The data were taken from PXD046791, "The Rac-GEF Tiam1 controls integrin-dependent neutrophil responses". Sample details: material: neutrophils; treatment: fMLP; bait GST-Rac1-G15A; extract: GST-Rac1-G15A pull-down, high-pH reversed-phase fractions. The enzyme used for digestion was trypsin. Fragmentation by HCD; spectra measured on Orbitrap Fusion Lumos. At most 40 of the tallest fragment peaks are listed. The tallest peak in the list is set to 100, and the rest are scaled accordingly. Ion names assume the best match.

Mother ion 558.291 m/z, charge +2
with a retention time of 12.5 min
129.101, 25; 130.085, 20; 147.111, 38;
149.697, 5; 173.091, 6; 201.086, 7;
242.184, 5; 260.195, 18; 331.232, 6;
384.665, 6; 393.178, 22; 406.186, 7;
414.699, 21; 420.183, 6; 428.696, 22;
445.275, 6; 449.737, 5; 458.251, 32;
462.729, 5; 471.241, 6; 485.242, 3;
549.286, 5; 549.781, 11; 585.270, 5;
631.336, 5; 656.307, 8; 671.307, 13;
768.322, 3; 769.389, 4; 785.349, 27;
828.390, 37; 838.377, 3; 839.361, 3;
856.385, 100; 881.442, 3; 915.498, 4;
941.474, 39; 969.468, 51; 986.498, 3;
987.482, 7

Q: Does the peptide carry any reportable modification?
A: The answer is no.

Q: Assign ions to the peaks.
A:
y1-18 129.101
y1-17 130.085
y1 147.111
a2 173.091
b2 201.086
y2-18 242.184
y2 260.195
y3 331.232
b7-17(2+) 384.665
b7(2+) 393.178
b8-17(2+) 420.183
b8(2+) 428.696
y4 445.275
y8-17(2+) 449.737
y8(2+) 458.251
b4 485.242
precursor-18(2+) 549.286
precursor-17(2+) 549.781
y6 631.336
b6 671.307
b7-17 768.322
b7 785.349
a8 828.390
b8-18 838.377
b8-17 839.361
b8 856.385
y8 915.498
a9 941.474
b9 969.468

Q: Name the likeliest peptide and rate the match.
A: AEQRGENALK
Estimated probability: 0.99